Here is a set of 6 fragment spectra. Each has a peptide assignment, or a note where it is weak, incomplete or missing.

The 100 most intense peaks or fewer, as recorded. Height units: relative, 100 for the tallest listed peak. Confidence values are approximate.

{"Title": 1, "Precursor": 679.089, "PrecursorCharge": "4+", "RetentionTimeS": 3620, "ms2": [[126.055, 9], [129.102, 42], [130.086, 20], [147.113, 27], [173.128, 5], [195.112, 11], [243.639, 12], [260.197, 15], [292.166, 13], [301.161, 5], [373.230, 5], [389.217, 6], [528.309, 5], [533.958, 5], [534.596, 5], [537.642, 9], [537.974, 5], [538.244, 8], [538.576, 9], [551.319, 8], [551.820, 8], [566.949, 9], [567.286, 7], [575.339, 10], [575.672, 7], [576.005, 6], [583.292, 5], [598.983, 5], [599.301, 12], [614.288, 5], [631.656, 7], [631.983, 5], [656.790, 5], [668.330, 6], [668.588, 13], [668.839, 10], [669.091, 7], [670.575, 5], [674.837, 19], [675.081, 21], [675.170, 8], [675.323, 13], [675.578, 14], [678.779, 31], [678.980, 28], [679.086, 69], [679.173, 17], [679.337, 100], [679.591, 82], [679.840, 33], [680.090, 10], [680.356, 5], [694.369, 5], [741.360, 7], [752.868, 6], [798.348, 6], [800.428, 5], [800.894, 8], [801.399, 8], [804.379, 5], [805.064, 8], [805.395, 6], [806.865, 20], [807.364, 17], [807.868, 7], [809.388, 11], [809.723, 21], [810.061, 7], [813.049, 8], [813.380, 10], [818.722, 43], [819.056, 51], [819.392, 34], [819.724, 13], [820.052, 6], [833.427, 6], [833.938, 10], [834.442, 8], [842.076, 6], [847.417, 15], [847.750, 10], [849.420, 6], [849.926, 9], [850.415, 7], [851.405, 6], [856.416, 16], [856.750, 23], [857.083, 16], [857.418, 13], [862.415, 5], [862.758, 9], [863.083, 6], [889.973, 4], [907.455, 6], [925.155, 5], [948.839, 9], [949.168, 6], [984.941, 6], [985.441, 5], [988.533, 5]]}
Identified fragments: 147.113 (y1 +K), 260.197 (y2 +L), 373.230 (y6²⁺), 292.166 (y7³⁺ +E), 988.533 (y8 +N), 551.319 (y9²⁺ +L), 805.064 (y21³⁺), 301.161 (b2 +(carb)-TR), 583.292 (b5 +PNA), 741.360 (b7 +AS), 806.865 (b14²⁺), 538.244 (b14³⁺), 984.941 (b17²⁺ +LNE), 818.722 (b21³⁺), 856.416 (b22³⁺ +L), 129.102 (y1-H2O), 130.086 (y1-NH3), 798.348 (b14-NH3²⁺), 674.837 (p-NH3⁴⁺), 679.086 (p⁴⁺), 538.576 (b14³⁺ 13C), 551.820 (y9²⁺ 13C), 679.337 (p⁴⁺ 13C), 679.591 (p⁴⁺ 13C2), 679.840 (p⁴⁺ 13C3), 805.395 (y21³⁺ 13C), 807.364 (b14²⁺ 13C), 807.868 (b14²⁺ 13C2), 819.056 (b21³⁺ 13C), 819.392 (b21³⁺ 13C2), 819.724 (b21³⁺ 13C3), 856.750 (b22³⁺ 13C), 857.083 (b22³⁺ 13C2), 857.418 (b22³⁺ 13C3), 985.441 (b17²⁺ 13C)
Leading candidate: (carb)-TRPNAASHQGRDYDLNEIRSELK
How sure: likely, 80%

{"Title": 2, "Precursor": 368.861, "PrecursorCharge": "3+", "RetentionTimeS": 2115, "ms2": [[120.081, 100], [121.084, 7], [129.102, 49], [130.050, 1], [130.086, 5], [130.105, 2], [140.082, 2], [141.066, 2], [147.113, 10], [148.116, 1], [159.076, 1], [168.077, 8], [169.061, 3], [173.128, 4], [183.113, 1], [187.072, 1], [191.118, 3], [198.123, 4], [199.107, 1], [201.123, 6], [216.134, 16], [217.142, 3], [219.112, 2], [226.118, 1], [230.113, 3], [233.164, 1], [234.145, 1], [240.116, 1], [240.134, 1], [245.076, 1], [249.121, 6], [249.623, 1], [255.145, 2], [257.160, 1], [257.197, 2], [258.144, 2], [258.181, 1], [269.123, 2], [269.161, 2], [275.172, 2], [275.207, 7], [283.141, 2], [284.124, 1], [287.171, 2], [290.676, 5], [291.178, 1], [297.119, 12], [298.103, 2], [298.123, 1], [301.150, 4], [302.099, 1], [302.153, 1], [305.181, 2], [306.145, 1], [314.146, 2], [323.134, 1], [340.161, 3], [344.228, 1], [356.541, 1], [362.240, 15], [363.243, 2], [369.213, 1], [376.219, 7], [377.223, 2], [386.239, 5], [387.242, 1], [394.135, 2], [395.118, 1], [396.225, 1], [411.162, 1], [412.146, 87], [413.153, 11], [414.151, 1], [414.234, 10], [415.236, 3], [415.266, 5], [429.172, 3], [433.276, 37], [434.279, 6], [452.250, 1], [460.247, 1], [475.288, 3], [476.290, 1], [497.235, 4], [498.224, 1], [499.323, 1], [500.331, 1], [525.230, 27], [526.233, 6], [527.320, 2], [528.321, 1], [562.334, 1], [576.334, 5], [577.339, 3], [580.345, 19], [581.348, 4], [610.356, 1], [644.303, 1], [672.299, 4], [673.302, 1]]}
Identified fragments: 147.113 (y1 +K), 275.207 (y2 +K), 362.240 (y3 +S), 433.276 (y4 +A), 217.142 (y4²⁺), 580.345 (y5 +F), 290.676 (y5²⁺), 460.247 (y8²⁺ +ED(-h2o)I), 412.146 (b4), 525.230 (b5 +I), 672.299 (b6 +F), 129.102 (y1-H2O), 130.086 (y1-NH3), 257.197 (y2-H2O), 258.181 (y2-NH3), 344.228 (y3-H2O), 415.266 (y4-H2O), 562.334 (y5-H2O), 168.077 (b2-H2O), 169.061 (b2-NH3), 297.119 (b3-H2O), 298.103 (b3-NH3), 394.135 (b4-H2O), 395.118 (b4-NH3), 497.235 (a5), 644.303 (a6), 141.066 (AS-H2O internal), 159.076 (AS internal), 187.072 (GE internal), 191.118 (FA-CO internal), 198.123 (SK-H2O internal), 216.134 (SK internal), 219.112 (FA internal), 269.161 (ASK-H2O internal), 287.171 (ASK internal), 306.145 (FAS internal), 120.081 (imm(F)), 121.084 (imm(F) 13C), 130.105 (y1-H2O 13C), 148.116 (y1 13C), 291.178 (y5²⁺ 13C), 298.123 (b3-H2O 13C), 363.243 (y3 13C), 413.153 (b4 13C), 434.279 (y4 13C), 526.233 (b5 13C), 581.348 (y5 13C), 673.302 (b6 13C)
Leading candidate: QGED(-h2o)IFASKK
How sure: likely, 80%
Lower-ranked matches: QGE(-h2o)DIFASKK, long shot, 10%

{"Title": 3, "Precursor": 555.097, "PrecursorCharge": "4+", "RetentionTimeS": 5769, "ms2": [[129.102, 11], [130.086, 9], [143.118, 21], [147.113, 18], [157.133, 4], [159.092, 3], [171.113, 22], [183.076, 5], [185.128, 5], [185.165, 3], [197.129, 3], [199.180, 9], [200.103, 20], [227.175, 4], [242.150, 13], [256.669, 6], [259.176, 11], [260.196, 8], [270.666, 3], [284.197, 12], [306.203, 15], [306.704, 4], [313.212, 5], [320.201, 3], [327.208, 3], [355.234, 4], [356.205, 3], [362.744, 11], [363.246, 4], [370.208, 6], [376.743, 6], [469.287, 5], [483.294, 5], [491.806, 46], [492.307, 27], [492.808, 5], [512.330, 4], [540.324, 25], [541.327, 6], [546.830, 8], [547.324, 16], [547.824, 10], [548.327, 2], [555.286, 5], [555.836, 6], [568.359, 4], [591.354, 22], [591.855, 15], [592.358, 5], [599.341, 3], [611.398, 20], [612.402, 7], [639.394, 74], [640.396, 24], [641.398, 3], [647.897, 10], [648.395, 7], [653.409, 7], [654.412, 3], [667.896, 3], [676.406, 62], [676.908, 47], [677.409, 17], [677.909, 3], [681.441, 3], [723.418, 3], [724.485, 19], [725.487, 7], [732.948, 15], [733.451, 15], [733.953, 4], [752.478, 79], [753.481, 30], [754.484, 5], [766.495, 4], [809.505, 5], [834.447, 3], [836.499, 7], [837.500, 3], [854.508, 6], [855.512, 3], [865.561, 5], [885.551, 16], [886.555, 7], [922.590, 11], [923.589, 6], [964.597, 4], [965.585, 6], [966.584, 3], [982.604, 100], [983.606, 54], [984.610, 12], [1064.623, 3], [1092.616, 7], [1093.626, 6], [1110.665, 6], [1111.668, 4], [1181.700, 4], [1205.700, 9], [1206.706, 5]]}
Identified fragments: 147.113 (y1 +K), 260.196 (y2 +L), 885.551 (y8), 982.604 (y9 +P), 491.806 (y9²⁺), 1110.665 (y10 +Q), 1181.700 (y11 +A), 591.354 (y11²⁺), 647.897 (y12²⁺ +L), 676.406 (y13²⁺ +G), 732.948 (y14²⁺ +L), 200.103 (b2 +AQ), 356.205 (b3 +R), 469.287 (b4 +L), 540.324 (b5 +A), 270.666 (b5²⁺), 639.394 (b6 +V), 320.201 (b6²⁺), 752.478 (b7 +L), 376.743 (b7²⁺), 865.561 (b8 +L), 922.590 (b9 +G), 129.102 (y1-H2O), 130.086 (y1-NH3), 964.597 (y9-H2O), 965.585 (y9-NH3), 483.294 (y9-NH3²⁺), 546.830 (y10-H2O²⁺), 547.324 (y10-NH3²⁺), 667.896 (y13-NH3²⁺), 183.076 (b2-NH3), 512.330 (a5), 611.398 (a6), 724.485 (a7), 143.118 (AV-CO internal), 157.133 (LA-CO internal), 171.113 (AV internal), 185.128 (LA internal), 199.180 (LL-CO internal), 227.175 (LL internal), 242.150 (GLA internal), 284.197 (LAV internal), 355.234 (LGLA internal), 370.208 (GLAQ internal), 492.307 (y9²⁺ 13C), 492.808 (y9²⁺ 13C2), 541.327 (b5 13C), 547.824 (y10-NH3²⁺ 13C), 548.327 (y10-NH3²⁺ 13C2), 591.855 (y11²⁺ 13C), 592.358 (y11²⁺ 13C2), 612.402 (a6 13C), 640.396 (b6 13C), 641.398 (b6 13C2), 648.395 (y12²⁺ 13C), 676.908 (y13²⁺ 13C), 677.409 (y13²⁺ 13C2), 677.909 (y13²⁺ 13C3), 725.487 (a7 13C), 733.451 (y14²⁺ 13C), 733.953 (y14²⁺ 13C2), 753.481 (b7 13C), 754.484 (b7 13C2), 886.555 (y8 13C), 923.589 (b9 13C), 966.584 (y9-NH3 13C), 983.606 (y9 13C), 984.610 (y9 13C2), 1111.668 (y10 13C)
Leading candidate: AQRLAVLLGLAQPPTRASLLK isolated at M+1
How sure: near certain, 99%

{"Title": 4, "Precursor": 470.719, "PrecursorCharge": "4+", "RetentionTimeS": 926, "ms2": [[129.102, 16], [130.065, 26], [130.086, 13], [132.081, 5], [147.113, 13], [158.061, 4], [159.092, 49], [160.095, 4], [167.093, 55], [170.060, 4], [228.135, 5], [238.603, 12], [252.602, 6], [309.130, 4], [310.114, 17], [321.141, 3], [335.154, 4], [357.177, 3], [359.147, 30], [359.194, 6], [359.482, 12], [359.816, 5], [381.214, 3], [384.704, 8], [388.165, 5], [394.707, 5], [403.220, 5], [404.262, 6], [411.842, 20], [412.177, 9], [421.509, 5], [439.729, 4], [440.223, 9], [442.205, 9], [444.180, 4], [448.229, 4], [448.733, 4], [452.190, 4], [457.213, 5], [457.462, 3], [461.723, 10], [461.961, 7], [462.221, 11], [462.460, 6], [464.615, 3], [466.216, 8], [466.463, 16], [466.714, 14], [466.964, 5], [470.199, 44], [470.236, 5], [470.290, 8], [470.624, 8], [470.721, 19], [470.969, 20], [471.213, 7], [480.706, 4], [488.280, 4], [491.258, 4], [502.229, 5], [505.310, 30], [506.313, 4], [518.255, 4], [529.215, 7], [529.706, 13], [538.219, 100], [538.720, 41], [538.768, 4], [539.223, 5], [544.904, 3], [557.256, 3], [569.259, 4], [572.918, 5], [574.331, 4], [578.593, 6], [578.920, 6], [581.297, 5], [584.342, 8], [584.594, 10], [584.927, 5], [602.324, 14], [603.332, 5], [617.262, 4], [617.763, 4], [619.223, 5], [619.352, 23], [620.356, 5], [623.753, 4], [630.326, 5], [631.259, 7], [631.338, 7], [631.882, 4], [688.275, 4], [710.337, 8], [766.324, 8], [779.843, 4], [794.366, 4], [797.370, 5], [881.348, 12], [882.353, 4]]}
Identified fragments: 147.113 (y1 +K), 404.262 (y3 +RT), 505.310 (y4 +T), 619.352 (y5 +N), 403.220 (y6²⁺ +W), 310.114 (b2 +(cam)-HD), 252.602 (b4²⁺ +GH), 619.223 (b5 +D), 388.165 (b6²⁺ +R), 452.190 (b7²⁺ +Q), 480.706 (b8²⁺ +G), 538.219 (b9²⁺ +D), 359.147 (b9³⁺), 631.259 (b10²⁺ +W), 688.275 (b11²⁺ +N), 544.904 (b13³⁺ +TR), 578.593 (b14³⁺ +T), 129.102 (y1-H2O), 130.086 (y1-NH3), 488.280 (y4-NH3), 602.324 (y5-NH3), 394.707 (y6-NH3²⁺), 529.215 (b9-H2O²⁺), 529.706 (b9-NH3²⁺), 167.093 (a1), 466.216 (p-H2O⁴⁺), 466.463 (p-NH3⁴⁺), 470.721 (p⁴⁺), 457.213 (DRQG internal), 159.092 (imm(W)), 160.095 (imm(W) 13C), 359.482 (b9³⁺ 13C), 359.816 (b9³⁺ 13C2), 466.714 (p-NH3⁴⁺ 13C), 466.964 (p-NH3⁴⁺ 13C2), 470.969 (p⁴⁺ 13C), 506.313 (y4 13C), 538.720 (b9²⁺ 13C), 539.223 (b9²⁺ 13C2), 603.332 (y5-NH3 13C), 620.356 (y5 13C)
Leading candidate: (cam)-HDGHDRQGDWNTRTK
How sure: long shot, 35%
Lower-ranked matches: H(cam)DGHDRQGDWNTRTK, long shot, 25%; HDGH(cam)DRQGDWNTRTK, long shot, 5%; HD(cam)GHDRQGDWNTRTK, long shot, 5%

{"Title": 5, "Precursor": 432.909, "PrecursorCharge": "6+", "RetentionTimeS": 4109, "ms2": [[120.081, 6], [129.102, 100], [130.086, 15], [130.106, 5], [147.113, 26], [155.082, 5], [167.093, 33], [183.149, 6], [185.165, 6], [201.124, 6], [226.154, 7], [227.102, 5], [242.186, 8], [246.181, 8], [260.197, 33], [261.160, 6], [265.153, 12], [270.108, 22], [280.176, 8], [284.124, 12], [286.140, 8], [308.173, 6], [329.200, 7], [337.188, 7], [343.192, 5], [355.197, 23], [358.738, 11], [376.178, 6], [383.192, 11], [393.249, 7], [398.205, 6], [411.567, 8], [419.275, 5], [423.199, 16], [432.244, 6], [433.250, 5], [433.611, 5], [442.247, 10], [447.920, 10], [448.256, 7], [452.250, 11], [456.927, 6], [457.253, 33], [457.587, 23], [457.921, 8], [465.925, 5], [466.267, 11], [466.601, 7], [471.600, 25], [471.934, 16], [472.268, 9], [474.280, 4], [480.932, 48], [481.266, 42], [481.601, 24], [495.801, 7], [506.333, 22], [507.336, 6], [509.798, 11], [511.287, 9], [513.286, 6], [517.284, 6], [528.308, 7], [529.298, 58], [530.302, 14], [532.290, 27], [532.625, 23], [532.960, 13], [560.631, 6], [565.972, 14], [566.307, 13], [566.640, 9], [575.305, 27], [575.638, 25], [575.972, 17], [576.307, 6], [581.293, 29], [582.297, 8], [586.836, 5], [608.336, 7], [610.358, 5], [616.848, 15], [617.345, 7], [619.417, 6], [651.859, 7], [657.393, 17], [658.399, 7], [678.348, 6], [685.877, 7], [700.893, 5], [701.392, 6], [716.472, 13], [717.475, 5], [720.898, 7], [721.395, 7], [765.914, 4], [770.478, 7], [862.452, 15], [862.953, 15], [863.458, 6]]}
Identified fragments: 147.113 (y1 +K), 260.197 (y2 +L), 529.298 (y5 +PGD), 265.153 (y5²⁺), 657.393 (y6 +K), 329.200 (y6²⁺), 770.478 (y7 +I), 528.308 (y10²⁺ +GEV), 308.173 (b2 +H(cam)L), 423.199 (b3 +D), 376.178 (b6²⁺ +GRD), 616.848 (b10²⁺), 411.567 (b10³⁺), 457.253 (b11³⁺ +H), 720.898 (b12²⁺ +A), 480.932 (b12³⁺), 513.286 (b13³⁺ +P), 532.290 (b14³⁺ +G), 862.452 (b15²⁺ +E), 575.305 (b15³⁺), 129.102 (y1-H2O), 130.086 (y1-NH3), 242.186 (y2-H2O), 511.287 (y5-H2O), 167.093 (a1), 280.176 (a2), 155.082 (PG internal), 226.154 (KP internal), 270.108 (PGD internal), 284.124 (PGE internal), 286.140 (LDG internal), 383.192 (PGEV internal), 398.205 (KPGD internal), 130.106 (y1-H2O 13C), 457.587 (b11³⁺ 13C), 457.921 (b11³⁺ 13C2), 481.266 (b12³⁺ 13C), 481.601 (b12³⁺ 13C2), 530.302 (y5 13C), 532.625 (b14³⁺ 13C), 532.960 (b14³⁺ 13C2), 575.638 (b15³⁺ 13C), 575.972 (b15³⁺ 13C2), 576.307 (b15³⁺ 13C3), 617.345 (b10²⁺ 13C), 658.399 (y6 13C), 721.395 (b12²⁺ 13C), 862.953 (b15²⁺ 13C), 863.458 (b15²⁺ 13C2)
Leading candidate: H(cam)LDGRDLLVRHAPGEVIKPGDLK
How sure: long shot, 20%
Lower-ranked matches: (cam)-HLDGRDLLVRHAPGEVIKPGDLK, long shot, 15%

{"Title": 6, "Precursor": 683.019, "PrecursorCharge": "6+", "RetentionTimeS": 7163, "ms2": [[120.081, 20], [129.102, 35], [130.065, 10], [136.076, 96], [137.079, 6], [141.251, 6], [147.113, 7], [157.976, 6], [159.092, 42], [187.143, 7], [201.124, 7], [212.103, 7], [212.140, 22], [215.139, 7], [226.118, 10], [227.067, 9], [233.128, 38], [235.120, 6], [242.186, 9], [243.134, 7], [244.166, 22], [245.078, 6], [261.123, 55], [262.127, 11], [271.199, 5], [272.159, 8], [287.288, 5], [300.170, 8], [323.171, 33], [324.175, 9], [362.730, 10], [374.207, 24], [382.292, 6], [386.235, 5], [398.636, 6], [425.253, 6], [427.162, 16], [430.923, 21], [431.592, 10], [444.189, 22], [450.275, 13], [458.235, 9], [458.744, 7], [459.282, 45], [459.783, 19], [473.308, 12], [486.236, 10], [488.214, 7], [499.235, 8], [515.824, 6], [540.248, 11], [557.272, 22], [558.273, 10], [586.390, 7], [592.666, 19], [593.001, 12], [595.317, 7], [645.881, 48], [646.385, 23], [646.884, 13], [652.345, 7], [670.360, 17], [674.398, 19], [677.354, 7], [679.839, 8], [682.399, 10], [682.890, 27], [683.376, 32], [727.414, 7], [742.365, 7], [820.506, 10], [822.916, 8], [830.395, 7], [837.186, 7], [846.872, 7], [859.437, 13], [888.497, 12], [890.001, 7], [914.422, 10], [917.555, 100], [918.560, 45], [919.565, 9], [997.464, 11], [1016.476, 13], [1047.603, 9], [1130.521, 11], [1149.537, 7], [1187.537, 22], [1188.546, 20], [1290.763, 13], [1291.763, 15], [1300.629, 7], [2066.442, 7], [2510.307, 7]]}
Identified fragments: 147.113 (y1 +K), 244.166 (y2 +P), 473.308 (y4 +TK), 586.390 (y5 +I), 820.506 (y7 +PH), 917.555 (y8 +P), 459.282 (y8²⁺), 515.824 (y9²⁺ +I), 1290.763 (y11 +PY), 645.881 (y11²⁺), 430.923 (y11³⁺), 727.414 (y12²⁺ +Y), 888.497 (y15²⁺ +PPQ), 592.666 (y15³⁺), 444.189 (b3 +QEW), 557.272 (b4 +L), 670.360 (b5 +I), 914.422 (b7 +ED), 129.102 (y1-H2O), 450.275 (y8-H2O²⁺), 427.162 (b3-NH3), 540.248 (b4-NH3), 652.345 (b5-H2O), 997.464 (b8-H2O), 1149.537 (b18-NH3²⁺), 187.143 (TI-CO internal), 212.103 (PN internal), 215.139 (TI internal), 226.118 (PQ internal), 227.067 (ED-H2O internal), 233.128 (YP-CO internal), 235.120 (PH internal), 243.134 (IE internal), 245.078 (ED internal), 261.123 (YP internal), 272.159 (TIG internal), 300.170 (WL internal), 323.171 (PPQ internal), 374.207 (PYI internal), 486.236 (PPQY internal), 488.214 (PNFE internal), 674.398 (PPHITK internal), 120.081 (imm(F)), 136.076 (imm(Y)), 159.092 (imm(W)), 137.079 (imm(Y) 13C), 262.127 (YP internal 13C), 324.175 (PPQ internal 13C), 459.783 (y8²⁺ 13C), 558.273 (b4 13C), 593.001 (y15³⁺ 13C), 646.385 (y11²⁺ 13C), 646.884 (y11²⁺ 13C2), 918.560 (y8 13C), 919.565 (y8 13C2), 1291.763 (y11 13C)
Leading candidate: QEWLIEDTIGNWWRPNFEPPQYPYIPPHITKPK isolated at M+3
How sure: very likely, 85%

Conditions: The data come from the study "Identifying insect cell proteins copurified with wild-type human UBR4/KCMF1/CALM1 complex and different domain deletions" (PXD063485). Species sampled: Trichoplusia ni. Complexes overexpressed in High Five cells, purified by HisTrap and size-exclusion chromatography; in-solution urea denaturation, DTT/IAA, digestion with trypsin, LysC or AspN (semi-specific N-terminal search); Orbitrap Exploris 480. Sample conditions: strain: High Five cells; material: purified recombinant human UBR4/KCMF1/CALM1 complex with copurified insect proteins; extract: HisTrap affinity and size-exclusion purification. Protease: trypsin. Acquisition details: instrument Orbitrap Exploris 480, fragmentation HCD.